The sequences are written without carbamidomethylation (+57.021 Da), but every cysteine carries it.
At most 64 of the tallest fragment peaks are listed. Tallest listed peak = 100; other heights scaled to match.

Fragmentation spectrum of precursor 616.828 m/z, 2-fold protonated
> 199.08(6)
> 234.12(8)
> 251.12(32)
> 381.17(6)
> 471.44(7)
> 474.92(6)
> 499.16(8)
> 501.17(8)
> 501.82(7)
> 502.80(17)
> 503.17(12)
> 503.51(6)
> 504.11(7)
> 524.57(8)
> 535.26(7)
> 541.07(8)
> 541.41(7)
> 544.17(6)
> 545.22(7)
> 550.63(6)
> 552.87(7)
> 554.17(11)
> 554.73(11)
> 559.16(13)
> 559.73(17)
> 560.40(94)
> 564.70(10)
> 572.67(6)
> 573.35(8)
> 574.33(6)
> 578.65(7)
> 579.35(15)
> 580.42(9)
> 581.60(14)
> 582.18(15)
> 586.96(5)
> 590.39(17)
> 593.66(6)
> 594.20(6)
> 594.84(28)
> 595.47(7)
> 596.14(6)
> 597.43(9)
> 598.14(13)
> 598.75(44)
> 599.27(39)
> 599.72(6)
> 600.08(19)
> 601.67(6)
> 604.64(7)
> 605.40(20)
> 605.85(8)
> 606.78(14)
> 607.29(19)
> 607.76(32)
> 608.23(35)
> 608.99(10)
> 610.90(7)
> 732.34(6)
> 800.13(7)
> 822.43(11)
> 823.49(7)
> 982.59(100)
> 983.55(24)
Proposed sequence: IHCLNTLFSK
ID confidence: firm, 99%
Molecular formula: C55H89N15O15S
Theoretical neutral mass: 1231.6383 Da
Share of listed intensity explained: 34%
Bond coverage: 6 of 9
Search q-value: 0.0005
Stretches of unproven order: L4-N5, T6-L7, S9-K10
Matched peaks: 982.59 is y8, 560.40 is y9²⁺, 608.23 is p-H2O²⁺, 251.12 is b2, 983.55 is y8 iso1, 822.43 is y7, 234.12 is y2, 823.49 is y7 iso1, 595.47 is y5, 381.17 is y3

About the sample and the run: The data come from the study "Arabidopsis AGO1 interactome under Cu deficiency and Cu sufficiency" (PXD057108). The sample analysed here came from Arabidopsis thaliana. Seedlings grown 12 days on Cu-sufficient or Cu-deficient plates; TST-AGO1 complexes purified on Strep-Tactin XT; short SDS-PAGE, in-gel trypsin digestion, C18 desalting; nanoLC C18 60 min gradient, Orbitrap Fusion positive DDA Top50 with CID ion-trap MS/MS. Conditions of this sample: strain: Col-0; material: seedlings; time: 12 days growth; extract: Strep-Tactin affinity purification of TST-AGO1 complexes. Protease: trypsin. Acquisition details: instrument Orbitrap Fusion, fragmentation CID. Expect fragment mass errors of up to 0.5 m/z.